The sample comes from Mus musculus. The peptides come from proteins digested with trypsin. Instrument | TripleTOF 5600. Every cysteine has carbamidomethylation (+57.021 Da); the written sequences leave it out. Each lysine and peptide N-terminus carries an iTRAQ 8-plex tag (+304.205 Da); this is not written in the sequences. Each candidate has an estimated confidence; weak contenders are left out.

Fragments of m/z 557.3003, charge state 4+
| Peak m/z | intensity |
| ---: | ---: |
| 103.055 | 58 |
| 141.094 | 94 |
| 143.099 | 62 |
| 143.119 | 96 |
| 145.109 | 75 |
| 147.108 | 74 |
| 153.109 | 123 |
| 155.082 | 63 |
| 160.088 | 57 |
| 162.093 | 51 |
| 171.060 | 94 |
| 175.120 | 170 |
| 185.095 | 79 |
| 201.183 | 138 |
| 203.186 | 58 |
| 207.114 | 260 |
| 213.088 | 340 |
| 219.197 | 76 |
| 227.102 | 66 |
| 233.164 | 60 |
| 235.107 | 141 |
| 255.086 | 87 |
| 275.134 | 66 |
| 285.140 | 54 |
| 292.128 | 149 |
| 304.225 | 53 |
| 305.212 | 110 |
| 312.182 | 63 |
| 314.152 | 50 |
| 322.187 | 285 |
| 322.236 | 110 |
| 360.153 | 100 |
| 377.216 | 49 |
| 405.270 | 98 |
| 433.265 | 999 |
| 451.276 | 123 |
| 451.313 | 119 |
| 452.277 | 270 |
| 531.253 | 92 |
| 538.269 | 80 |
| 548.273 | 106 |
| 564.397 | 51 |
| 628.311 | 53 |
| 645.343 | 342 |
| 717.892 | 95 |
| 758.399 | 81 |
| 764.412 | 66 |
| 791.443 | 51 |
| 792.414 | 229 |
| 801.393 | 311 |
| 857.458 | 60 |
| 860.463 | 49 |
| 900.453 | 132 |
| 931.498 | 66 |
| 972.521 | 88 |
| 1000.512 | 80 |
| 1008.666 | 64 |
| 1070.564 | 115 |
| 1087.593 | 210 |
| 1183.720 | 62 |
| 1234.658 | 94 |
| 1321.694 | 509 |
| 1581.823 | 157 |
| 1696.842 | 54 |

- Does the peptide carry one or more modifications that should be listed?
  None to report.

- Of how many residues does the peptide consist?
  It contains 17 residues.

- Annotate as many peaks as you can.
  175.120: y1 +R, 322.187: y2 +F, 548.273: y4 +PE, 1087.593: y10, 1234.658: y11 +F, 1321.694: y12 +S, 717.892: y13++ +I, 1581.823: y14 +F, 791.443: y14++, 1696.842: y15 +D, 433.265: b1 +Q, 645.343: b3 +PD, 792.414: b4 +F, 531.253: y4-NH3, 801.393: y7-NH3, 900.453: y8-NH3, 1070.564: y10-NH3, 628.311: b3-NH3, 405.270: a1, 227.102: int PE, 235.107: int SF, 292.128: int SFG, 360.153: int PDF, 305.212: intact tag

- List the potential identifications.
  QPDFISFGLVGGRPEFR
Probability: 0.99

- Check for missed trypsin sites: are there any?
  No missed sites.

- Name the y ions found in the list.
  y1, y2, y4, y10, y11, y12, y13, y14 and y15.